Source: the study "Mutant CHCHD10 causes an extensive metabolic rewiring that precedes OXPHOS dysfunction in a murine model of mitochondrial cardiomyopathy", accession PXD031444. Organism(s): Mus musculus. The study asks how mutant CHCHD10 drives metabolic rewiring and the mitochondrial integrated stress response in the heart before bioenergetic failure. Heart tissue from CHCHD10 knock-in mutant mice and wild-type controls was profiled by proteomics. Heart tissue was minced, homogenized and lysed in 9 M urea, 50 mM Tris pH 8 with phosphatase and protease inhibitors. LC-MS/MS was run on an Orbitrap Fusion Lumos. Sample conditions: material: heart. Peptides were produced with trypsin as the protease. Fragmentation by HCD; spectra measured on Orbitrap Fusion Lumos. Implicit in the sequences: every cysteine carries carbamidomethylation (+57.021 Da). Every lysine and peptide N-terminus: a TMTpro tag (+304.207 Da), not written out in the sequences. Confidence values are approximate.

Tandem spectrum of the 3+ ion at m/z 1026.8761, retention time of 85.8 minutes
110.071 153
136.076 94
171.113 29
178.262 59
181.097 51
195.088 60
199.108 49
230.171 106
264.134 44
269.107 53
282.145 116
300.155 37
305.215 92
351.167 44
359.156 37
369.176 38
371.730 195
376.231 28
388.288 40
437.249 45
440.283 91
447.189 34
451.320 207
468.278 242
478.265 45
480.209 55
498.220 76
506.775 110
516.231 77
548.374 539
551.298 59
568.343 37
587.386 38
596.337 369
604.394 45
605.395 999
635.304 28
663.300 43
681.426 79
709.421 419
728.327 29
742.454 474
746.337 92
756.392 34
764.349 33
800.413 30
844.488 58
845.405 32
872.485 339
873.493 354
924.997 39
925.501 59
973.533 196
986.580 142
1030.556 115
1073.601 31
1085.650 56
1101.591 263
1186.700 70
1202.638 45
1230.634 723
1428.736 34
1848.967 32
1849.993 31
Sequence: YQLYTGAEPTTSEFTVLMHGPK
Posterior probability: 99%
Calculated monoisotopic mass: 3077.6029 Da | Error: +1.2 ppm | Intensity explained: 86% | Bonds covered: 17 of 21 | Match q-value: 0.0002 | Source protein: Sarcalumenin (Srl, Q7TQ48) | Position in protein: 120-141 | Taxon: Mus musculus | Observed mass: 3077.606 Da | Order taken from the database: P9-T10, T11-F14
Fragment assignments: 110.071 = immonium H; 136.076 = immonium Y; 171.113 = internal PT-CO; 181.097 = internal PT-H2O; 195.088 = internal HG; 199.108 = internal PT; 269.107 = internal MH; 282.145 = internal PTT-H2O; 300.155 = internal PTT; 305.215 = tag ion; 359.156 = internal TGAE; 371.730 = y4 2+; 437.249 = y5 2+; 440.283 = a1; 451.320 = y1; 468.278 = b1; 516.231 = internal PTTSE; 548.374 = y2; 568.343 = a2; 587.386 = y3-H2O; 596.337 = b2; 605.395 = y3; 663.300 = internal PTTSEF; 681.426 = a3; 709.421 = b3; 742.454 = y4; 844.488 = a4; 872.485 = b4; 873.493 = y5; 924.997 = y14 2+; 925.501 = y14 2+ M+1; 973.533 = b5; 986.580 = y6; 1030.556 = b6; 1073.601 = a7; 1085.650 = y7; 1101.591 = b7; 1186.700 = y8; 1202.638 = a8; 1230.634 = b8; 1428.736 = b10